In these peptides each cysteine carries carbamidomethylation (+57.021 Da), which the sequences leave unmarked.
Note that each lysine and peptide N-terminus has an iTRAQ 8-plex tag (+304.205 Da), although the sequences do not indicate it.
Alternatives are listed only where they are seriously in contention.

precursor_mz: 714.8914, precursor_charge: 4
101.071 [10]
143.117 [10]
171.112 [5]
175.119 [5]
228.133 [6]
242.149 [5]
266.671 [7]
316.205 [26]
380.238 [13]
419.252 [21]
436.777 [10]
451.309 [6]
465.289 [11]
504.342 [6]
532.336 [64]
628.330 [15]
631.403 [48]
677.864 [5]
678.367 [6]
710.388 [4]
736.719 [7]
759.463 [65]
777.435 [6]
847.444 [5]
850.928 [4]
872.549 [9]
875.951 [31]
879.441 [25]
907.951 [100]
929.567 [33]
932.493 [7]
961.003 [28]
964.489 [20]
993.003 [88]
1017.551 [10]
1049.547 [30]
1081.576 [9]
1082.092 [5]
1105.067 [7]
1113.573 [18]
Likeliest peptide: NLVQIGIGGW(diox)QVPRPAVANM(ox)VER
Est. probability: 80%
Precursor neutral mass: 2855.536 Da
Assigned peaks: 101.07 -> immonium Q, 143.12 -> IG-28 internal, 171.11 -> IG internal, 175.12 -> y1, 228.13 -> VQ internal, 242.15 -> QI internal, 419.25 -> b1, 504.34 -> a2, 532.34 -> b2, 628.33 -> y11(2+), 631.40 -> b3, 677.86 -> y12(2+), 678.37 -> y12(2+) M+1, 710.39 -> precursor-18(4+), 759.46 -> b4, 847.44 -> y15-64(2+), 850.93 -> y14(2+), 872.55 -> b5, 875.95 -> y16-64(2+), 879.44 -> y15(2+), 907.95 -> y16(2+), 929.57 -> b6, 932.49 -> y17-64(2+), 961.00 -> y18-64(2+), 964.49 -> y17(2+), 993.00 -> y18(2+), 1017.55 -> y19-64(2+), 1049.55 -> y19(2+), 1081.58 -> y20-64(2+), 1105.07 -> y20-17(2+), 1113.57 -> y20(2+)

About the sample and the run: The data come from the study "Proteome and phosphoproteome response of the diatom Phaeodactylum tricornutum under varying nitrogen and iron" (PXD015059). Organism of origin: Phaeodactylum tricornutum. The sample: material: cells. The protease used was trypsin. Data were collected on LTQ Orbitrap Velos.